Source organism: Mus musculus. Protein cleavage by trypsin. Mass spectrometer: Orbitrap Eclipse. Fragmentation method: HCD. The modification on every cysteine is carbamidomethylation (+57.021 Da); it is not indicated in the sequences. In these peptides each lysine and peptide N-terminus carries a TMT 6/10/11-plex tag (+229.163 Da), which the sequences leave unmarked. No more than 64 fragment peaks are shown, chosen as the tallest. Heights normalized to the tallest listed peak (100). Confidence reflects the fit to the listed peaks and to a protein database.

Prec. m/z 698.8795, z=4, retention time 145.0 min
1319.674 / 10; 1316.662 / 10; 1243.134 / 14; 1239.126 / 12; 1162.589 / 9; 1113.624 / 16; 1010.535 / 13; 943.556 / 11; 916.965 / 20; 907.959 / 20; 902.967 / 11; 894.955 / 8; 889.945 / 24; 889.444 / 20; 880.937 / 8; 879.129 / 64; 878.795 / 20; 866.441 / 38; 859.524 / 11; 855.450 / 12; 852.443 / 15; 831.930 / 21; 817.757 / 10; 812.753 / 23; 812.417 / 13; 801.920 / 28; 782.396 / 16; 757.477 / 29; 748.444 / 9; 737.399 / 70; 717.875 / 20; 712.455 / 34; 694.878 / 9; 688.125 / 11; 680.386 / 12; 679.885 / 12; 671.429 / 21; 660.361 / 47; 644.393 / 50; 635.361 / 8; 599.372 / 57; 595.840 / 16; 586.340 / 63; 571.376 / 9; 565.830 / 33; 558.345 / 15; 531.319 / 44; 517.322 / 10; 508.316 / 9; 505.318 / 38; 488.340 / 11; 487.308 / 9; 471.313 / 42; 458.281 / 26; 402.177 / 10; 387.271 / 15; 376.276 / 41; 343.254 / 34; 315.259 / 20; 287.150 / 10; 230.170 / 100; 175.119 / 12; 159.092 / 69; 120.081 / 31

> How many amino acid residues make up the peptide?
Residues: 18.

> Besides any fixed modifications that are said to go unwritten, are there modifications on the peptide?
None.

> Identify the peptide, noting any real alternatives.
LQQLFRDVEDEETWIREK - 0.99

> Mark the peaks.
tag ion 230.170
b10++ 737.399
imm W 159.092
b3+ 599.372
y3-NH3+ 644.393
y8++ 660.361
y6++ 531.319
b2+ 471.313
y1+ 376.276
b12++ 866.441
y2+ 505.318
b4+ 712.455
b1+ 343.254
b7++ 565.830
imm F 120.081
y4-NH3+ 757.477
b11++ 801.920
y12++ isotope 889.945
y11++ 831.930
b13++ 916.965
y12++ 889.444
b13-H2O++ 907.959
a1+ 315.259
y9++ 717.875
y10++ 782.396
y7++ 595.840
b7-NH3+ 1113.624
b9++ isotope 680.386
b9++ 679.885
y5-NH3+ 943.556
b5+ 859.524
y2-H2O+ 487.308
a3+ 571.376
b6++ 508.316
y12-NH3++ 880.937

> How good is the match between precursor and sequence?
Theory gives m/z 698.8800; the error is then -0.8 ppm.

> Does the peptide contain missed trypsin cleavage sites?
2; cleavage was missed after R6 and R16.

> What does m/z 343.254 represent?
m/z 343.254 = b1+; the first residue (L), charge 1+.

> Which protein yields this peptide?
Spectrin alpha chain, non-erythrocytic 1 (Sptan1, P16546), residues 786 to 803.